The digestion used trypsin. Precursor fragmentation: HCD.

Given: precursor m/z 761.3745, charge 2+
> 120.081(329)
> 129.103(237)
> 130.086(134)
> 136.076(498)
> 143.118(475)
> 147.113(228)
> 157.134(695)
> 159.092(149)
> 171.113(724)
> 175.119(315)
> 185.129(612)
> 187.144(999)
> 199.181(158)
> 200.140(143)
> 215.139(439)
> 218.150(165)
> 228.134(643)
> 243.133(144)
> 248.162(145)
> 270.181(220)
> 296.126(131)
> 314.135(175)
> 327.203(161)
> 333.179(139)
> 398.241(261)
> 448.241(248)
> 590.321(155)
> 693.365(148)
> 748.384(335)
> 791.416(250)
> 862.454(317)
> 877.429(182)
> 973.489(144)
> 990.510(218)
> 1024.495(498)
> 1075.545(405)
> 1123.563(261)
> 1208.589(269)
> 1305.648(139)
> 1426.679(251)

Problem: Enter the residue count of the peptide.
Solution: 14 amino acid residues.

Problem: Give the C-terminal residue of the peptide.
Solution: K, lysine.

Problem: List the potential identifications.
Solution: ALESMQATLEAETK [90%]

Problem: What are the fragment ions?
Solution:
129.103 y1-H2O
130.086 y1-NH3
147.113 y1
157.134 a2
185.129 b2
248.162 y2
448.241 y4
791.416 y7
862.454 y8
973.489 y9-NH3
990.510 y9
1208.589 y11
Probable co-eluting peptide: AVVQVFEGTSGIDAK, charge 2, m/z 760.90; its peaks: b2 171.113, y2 218.150, b3 270.181, y3 333.179, b4 398.241, y8 748.384, y9 877.429, y10 1024.495, b11 1075.545, y11 1123.563